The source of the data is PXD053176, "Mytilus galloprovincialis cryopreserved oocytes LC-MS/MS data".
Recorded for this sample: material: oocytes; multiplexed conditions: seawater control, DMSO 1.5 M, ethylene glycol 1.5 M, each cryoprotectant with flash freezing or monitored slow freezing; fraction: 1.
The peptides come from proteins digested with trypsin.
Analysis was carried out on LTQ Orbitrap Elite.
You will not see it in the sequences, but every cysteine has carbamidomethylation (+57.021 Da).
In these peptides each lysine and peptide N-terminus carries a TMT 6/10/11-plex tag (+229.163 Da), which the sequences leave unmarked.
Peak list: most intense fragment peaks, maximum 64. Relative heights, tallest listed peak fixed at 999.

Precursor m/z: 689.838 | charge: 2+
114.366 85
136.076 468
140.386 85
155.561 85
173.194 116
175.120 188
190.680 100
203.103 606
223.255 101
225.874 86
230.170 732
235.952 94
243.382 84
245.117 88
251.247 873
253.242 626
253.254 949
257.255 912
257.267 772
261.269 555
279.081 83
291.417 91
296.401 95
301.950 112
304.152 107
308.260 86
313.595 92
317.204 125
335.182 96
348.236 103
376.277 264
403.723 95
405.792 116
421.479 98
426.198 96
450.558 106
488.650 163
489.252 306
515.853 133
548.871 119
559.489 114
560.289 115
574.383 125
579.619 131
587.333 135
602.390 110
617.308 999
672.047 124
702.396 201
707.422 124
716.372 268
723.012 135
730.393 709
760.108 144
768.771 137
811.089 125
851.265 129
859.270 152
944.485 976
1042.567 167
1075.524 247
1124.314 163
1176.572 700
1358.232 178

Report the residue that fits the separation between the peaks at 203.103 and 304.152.
The step is 101.049; threonine (T) has residue mass 101.048 and matches it.

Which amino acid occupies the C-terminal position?
S = serine.

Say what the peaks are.
y2 +PS: 203.10
y3 +T: 304.15
b1 +S: 317.20
b3 +GD: 489.25
b4 +A: 560.29
b5 +G: 617.31
b6 +I: 730.39
b8 +VD: 944.49
b9 +M: 1075.52
b10 +T: 1176.57
a6: 702.40
intact tag: 230.17

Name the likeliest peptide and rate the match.
SGDAGIVDMTPS, firm

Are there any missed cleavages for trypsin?
Zero.